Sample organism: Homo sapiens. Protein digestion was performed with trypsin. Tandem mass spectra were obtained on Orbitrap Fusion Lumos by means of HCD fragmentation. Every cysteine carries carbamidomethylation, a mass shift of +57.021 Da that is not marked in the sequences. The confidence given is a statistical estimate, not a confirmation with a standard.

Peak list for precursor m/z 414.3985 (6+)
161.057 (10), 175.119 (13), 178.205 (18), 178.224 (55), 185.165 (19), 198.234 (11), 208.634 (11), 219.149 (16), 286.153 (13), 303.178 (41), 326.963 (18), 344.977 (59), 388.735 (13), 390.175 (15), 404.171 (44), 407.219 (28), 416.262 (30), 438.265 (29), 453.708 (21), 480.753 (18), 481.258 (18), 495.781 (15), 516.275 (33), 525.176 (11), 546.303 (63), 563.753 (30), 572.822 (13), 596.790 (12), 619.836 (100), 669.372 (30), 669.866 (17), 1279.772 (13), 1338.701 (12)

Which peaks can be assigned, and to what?
y1 +R 175.119, y6^2+ 388.735, y7^2+ +V 438.265, y8^2+ +D 495.781, y9^2+ +T 546.303, y10^2+ +F 619.836, y11^2+ +V 669.372, b7^2+ 407.219, b8^2+ +F 480.753, b9^2+ +A 516.275, b10^2+ +I 572.822, b8^2+ M+1 481.258

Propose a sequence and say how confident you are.
KKGTHFNFAIVFTDVKRPGYR
ID confidence: 99%
Other possibilities: none

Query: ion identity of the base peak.
The ion y10^2+ accounts for m/z 619.836: the last 10 residues (FTDVKRPGYR), charge 2+.

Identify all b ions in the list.
b7, b8, b9 and b10.

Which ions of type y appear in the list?
y1, y6, y7, y8, y9, y10 and y11.